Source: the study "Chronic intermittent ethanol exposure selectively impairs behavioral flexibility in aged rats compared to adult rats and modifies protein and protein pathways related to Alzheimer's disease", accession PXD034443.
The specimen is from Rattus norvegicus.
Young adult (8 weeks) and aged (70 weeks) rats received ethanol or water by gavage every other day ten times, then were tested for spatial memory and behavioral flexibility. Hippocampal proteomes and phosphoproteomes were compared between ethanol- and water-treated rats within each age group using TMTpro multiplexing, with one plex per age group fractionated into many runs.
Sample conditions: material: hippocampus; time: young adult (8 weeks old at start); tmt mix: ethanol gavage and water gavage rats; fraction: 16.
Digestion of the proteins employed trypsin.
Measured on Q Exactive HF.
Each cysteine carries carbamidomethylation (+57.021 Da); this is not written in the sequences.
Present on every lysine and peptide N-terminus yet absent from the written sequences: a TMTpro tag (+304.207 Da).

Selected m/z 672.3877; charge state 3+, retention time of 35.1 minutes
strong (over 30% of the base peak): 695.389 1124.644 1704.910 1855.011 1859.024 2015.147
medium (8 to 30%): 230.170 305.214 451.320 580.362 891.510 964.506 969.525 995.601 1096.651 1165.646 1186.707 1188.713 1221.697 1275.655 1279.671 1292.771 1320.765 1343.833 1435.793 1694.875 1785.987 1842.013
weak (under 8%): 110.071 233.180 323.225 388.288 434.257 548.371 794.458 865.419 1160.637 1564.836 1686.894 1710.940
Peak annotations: {"451.320": "y1", "580.362": "y2", "695.389": "y3", "794.458": "y4", "891.510": "y5", "434.257": "b1", "995.601": "b3", "1124.644": "b4", "1221.697": "b5", "1320.765": "b6", "1435.793": "b7", "1564.836": "b8", "1096.651": "a4", "1292.771": "a6", "2015.147": "prec", "305.214": "intact tag"}
Possible peptides:
* EKEEPVN(deam)EK [very strong]
Chemical formula: C70[13C]21H150N14[15N]6O29; Precursor error: +0.4 ppm; Matched intensity: 45%; Protein: AFG3 like matrix AAA peptidase subunit 2 (Afg3l2, F1LN92); Location: 791-799; Taxon: Rattus norvegicus; Neutral mass: 2014.141 Da